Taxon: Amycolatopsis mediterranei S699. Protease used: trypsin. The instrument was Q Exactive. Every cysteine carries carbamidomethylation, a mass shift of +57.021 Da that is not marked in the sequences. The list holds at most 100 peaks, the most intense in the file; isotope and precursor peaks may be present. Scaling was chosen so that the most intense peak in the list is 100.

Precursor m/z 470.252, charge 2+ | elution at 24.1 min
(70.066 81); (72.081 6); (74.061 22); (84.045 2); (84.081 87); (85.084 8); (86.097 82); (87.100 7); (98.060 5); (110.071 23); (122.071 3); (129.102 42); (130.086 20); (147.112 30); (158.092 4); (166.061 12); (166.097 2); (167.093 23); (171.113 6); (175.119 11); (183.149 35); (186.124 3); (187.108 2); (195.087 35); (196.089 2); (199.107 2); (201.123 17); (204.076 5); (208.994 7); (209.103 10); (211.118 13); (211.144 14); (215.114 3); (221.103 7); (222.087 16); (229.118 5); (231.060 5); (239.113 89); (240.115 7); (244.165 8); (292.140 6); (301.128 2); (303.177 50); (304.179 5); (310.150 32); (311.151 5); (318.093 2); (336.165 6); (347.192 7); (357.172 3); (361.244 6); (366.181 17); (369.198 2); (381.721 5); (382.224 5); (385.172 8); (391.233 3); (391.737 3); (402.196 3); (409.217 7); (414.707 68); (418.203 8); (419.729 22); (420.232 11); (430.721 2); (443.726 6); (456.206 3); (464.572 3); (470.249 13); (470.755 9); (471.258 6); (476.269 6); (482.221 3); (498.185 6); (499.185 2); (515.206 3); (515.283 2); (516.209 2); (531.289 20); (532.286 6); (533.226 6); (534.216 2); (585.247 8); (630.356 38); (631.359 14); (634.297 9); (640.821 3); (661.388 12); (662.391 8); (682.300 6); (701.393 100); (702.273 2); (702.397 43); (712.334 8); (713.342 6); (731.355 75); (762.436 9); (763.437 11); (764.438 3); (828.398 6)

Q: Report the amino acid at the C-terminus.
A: The residue is arginine (R).

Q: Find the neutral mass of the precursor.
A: First m/z − 1.00728, then × 2: 938.489 Da.

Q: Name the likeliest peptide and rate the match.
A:
1) THAVLDAGR - 0.90

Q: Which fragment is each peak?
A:
72.081,imm V
74.061,a1
86.097,imm L/I
87.100,imm L/I M+1
110.071,imm H
158.092,y1-NH3
175.119,y1
211.118,a2
215.114,y2-NH3
221.103,b2-H2O
239.113,b2
240.115,b2 M+1
292.140,b3-H2O
303.177,y3
304.179,y3 M+1
310.150,b3
311.151,b3 M+1
409.217,b4
418.203,y4
419.729,y8^2+
420.232,y8^2+ M+1
470.249,precursor^2+
470.755,precursor^2+ M+1
471.258,precursor^2+ M+2
531.289,y5
630.356,y6
631.359,y6 M+1
701.393,y7
702.397,y7 M+1
Probably mixed in: KDDSSITGKDTLK/3 at m/z 469.91, with y1 147.112, y3 361.244, y4 476.269, y6 661.388, y7 762.436